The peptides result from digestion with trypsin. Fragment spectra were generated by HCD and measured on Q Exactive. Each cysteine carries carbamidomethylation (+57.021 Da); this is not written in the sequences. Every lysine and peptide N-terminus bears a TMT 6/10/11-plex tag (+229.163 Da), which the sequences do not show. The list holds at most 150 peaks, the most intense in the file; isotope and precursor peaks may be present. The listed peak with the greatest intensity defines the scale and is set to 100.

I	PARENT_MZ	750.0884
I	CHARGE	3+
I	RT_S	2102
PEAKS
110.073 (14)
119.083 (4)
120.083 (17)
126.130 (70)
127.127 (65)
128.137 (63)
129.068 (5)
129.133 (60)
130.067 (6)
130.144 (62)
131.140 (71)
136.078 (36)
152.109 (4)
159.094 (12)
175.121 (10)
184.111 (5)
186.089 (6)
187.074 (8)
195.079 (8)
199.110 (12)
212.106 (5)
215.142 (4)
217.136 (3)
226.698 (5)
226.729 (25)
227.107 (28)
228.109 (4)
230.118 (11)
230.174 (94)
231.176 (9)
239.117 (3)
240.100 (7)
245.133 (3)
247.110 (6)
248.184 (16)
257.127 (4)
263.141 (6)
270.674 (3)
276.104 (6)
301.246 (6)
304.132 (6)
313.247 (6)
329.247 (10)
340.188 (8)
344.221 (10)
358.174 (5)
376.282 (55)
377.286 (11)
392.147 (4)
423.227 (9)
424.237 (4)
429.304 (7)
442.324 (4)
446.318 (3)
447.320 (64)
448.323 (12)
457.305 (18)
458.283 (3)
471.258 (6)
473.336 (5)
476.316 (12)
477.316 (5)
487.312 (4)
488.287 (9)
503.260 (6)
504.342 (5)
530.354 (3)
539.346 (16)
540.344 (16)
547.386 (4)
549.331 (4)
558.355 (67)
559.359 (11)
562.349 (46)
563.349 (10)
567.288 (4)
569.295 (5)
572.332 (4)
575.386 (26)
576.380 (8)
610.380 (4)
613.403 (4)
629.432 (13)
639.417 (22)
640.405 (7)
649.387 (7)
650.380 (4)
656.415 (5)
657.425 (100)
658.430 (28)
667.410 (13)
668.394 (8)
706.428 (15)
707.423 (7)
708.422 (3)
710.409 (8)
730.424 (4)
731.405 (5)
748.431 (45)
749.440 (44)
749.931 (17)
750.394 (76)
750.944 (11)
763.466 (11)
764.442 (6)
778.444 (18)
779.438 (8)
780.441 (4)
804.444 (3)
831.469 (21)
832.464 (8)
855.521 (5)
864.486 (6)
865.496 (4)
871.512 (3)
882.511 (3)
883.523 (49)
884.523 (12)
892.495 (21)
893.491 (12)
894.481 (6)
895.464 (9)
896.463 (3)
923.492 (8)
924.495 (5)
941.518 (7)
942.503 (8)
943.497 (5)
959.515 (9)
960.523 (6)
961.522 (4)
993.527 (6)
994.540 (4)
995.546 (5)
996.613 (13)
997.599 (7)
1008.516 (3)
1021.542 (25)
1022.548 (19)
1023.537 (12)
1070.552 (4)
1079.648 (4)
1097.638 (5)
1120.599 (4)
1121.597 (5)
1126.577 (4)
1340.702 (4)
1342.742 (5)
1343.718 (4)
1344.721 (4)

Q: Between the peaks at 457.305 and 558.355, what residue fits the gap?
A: The residue mass of threonine (T) is 101.048, which matches the gap of 101.050.

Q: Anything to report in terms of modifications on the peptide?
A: Yes, modified as follows: oxidation on M11.

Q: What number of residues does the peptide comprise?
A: It contains 15 residues.

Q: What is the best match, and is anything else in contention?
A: {"NLTVPELTQQM[Oxidation]WDAK": "99%"}

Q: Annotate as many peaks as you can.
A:
mz,ion
376.28,y1
447.32,y2
562.35,y3
748.43,y4
895.46,y5
1023.54,y6
344.22,b1
457.31,b2
558.36,b3
657.43,b4
883.52,b6
996.61,b7
429.30,y2-H2O
730.42,y4-H2O
731.41,y4-NH3
831.47,y5-CH4SO
503.26,y6-H2O++
567.29,y7-H2O++
540.34,b3-H2O
639.42,b4-H2O
640.41,b4-NH3
1079.65,b8-H2O
530.35,a3
629.43,a4
855.52,a6
187.07,internal DA
199.11,internal PE-CO
212.11,internal TQ-H2O
215.14,internal LT
227.11,internal PE
230.12,internal TQ
257.13,internal QQ
276.10,internal QM[Oxidation]
340.19,internal PEL
358.17,internal TQQ
471.26,internal LTQQ
569.30,internal PELTQ
159.09,imm(W)
230.17,tag ion
126.13,reporter ion
127.13,reporter ion
128.14,reporter ion
129.13,reporter ion
130.14,reporter ion
131.14,reporter ion
228.11,internal PE M+1
231.18,tag ion M+1
377.29,y1 M+1
448.32,y2 M+1
559.36,b3 M+1
563.35,y3 M+1
658.43,b4 M+1
749.44,y4 M+1
832.46,y5-CH4SO M+1
884.52,b6 M+1
896.46,y5 M+1

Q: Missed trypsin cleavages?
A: Zero.

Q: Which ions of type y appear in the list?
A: y1, y2, y3, y4, y5 and y6.

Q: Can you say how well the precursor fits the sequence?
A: m/z calculated: 750.0731. Resulting error: +20.4 ppm.